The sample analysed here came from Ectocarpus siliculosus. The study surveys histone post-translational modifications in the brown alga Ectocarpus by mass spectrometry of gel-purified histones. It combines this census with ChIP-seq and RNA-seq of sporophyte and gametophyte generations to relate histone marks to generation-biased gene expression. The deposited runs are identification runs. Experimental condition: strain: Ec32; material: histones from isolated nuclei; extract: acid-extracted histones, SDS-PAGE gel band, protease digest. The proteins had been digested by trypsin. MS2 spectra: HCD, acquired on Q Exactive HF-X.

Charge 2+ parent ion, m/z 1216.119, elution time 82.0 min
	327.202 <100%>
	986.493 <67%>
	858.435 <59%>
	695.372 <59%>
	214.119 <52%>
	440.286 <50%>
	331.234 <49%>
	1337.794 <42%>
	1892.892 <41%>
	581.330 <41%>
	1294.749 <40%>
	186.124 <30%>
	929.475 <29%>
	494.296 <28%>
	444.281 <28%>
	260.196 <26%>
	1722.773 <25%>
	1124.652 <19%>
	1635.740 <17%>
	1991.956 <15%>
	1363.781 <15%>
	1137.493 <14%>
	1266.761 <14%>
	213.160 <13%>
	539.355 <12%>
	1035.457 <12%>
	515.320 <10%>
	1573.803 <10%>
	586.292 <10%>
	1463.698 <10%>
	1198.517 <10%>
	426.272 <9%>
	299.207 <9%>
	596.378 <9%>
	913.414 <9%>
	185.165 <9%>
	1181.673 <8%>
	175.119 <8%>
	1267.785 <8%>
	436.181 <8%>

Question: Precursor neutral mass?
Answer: Mass (neutral) 2430.223 Da, computed as (m/z − 1.00728) × 2.

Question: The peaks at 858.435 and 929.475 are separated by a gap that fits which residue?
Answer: The separation is 71.040, consistent with alanine (A) at residue mass 71.037.

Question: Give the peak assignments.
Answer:
mz,ion
260.196,y2
331.234,y3
494.296,y4
581.330,y5
695.372,y6
858.435,y7
929.475,y8
986.493,y9
1137.493,y10
1463.698,y13
1635.740,y15
1722.773,y16
1892.892,y18
1991.956,y19
214.119,b2
327.202,b3
440.286,b4
539.355,b5
596.378,b6
1124.652,b11
1181.673,b12
1294.749,b13
1573.803,b16
186.124,a2
299.207,a3
1266.761,a13
185.165,VL-CO internal
213.160,VL internal
436.181,AYNS internal

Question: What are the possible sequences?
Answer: NVLLVGLSGDRGLC(+47.98)GAYNSYAIK
P(correct): 90%
Next best: none in contention

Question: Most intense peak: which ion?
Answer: At m/z 327.202 the ion is b3, which denotes the first 3 residues (NVL), charge 1+.

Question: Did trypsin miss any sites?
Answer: Total missed: 1 (after R11).